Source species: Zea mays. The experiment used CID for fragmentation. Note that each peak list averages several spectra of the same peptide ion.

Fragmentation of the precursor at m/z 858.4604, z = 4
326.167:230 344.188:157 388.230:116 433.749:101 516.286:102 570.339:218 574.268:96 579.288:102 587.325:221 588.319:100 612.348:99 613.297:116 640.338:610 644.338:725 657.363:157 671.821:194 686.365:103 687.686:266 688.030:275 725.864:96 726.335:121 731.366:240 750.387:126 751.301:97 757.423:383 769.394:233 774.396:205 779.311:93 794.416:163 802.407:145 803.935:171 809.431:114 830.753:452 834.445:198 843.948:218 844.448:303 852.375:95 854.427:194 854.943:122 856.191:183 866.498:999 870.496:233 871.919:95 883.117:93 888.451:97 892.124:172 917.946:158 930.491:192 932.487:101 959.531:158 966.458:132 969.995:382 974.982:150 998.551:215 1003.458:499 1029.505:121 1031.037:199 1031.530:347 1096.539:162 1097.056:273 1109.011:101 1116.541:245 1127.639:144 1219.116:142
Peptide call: RC(+57.02)GFVQFVTRPSAEQALLMLQGALIGAQNVR
Probability correct: 0.90
Modified residues: carbamidomethylation on C2
Formula: C150H248N46O42S2
Share of listed intensity explained: 36%
Residues the ladder does not order: R1-A16, L20-Q21, N29-R31
Annotation: 388.230: y3, 516.286: y4, 587.325: y5, 644.338: y6, 757.423: y7, 870.496: y8, 998.551: y10, 917.946: b16^2, 1031.037: b18^2, 687.686: b18^3, 1096.539: b19^2, 731.366: b19^3, 830.753: b22^3, 854.427: b23^3, 892.124: b24^3, 588.319: y5 isotope, 688.030: b18^3 isotope, 1031.530: b18^2 isotope, 1097.056: b19^2 isotope